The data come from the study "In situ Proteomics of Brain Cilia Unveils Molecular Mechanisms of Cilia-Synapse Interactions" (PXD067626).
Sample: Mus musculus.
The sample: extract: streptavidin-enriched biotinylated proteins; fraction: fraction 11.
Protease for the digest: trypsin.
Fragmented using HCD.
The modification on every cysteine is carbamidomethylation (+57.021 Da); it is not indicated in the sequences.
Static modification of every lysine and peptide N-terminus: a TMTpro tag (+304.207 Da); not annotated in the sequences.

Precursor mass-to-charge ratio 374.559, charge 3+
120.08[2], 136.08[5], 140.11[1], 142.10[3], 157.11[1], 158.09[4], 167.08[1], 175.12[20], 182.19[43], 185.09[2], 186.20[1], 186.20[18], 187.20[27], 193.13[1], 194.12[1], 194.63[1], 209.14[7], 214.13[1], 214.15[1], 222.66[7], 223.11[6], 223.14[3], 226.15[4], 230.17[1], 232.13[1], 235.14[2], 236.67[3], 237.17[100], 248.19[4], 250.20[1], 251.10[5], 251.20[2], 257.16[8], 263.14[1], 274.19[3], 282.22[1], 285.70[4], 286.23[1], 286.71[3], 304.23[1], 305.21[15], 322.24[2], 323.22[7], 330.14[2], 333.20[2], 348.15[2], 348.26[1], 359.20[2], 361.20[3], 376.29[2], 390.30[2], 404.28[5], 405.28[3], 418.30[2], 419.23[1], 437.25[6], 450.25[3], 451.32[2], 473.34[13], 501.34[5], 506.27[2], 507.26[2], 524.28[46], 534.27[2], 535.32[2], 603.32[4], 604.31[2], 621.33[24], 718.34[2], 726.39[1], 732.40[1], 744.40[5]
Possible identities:
- VPPSYVR, 70%
- VPSPYVR, 5%
Interpreted peaks (top candidate): {"Imm-Y": 136.08, "y(1)-H2O+": 157.11, "y(1)-NH3+": 158.09, "y(1)+": 175.12, "y(2)-NH3+": 257.16, "y(2)+": 274.19, "intact tag": 305.21, "internal PSY-H2O": 330.14, "internal PSY": 348.15, "a(1)+": 376.29, "b(1)+": 404.28, "y(3)+": 437.25, "a(2)+": 473.34, "b(2)+": 501.34, "y(4)-H2O+": 506.27, "y(4)-NH3+": 507.26, "y(4)+": 524.28, "y(5)-H2O+": 603.32, "y(5)-NH3+": 604.31, "y(5)+": 621.33}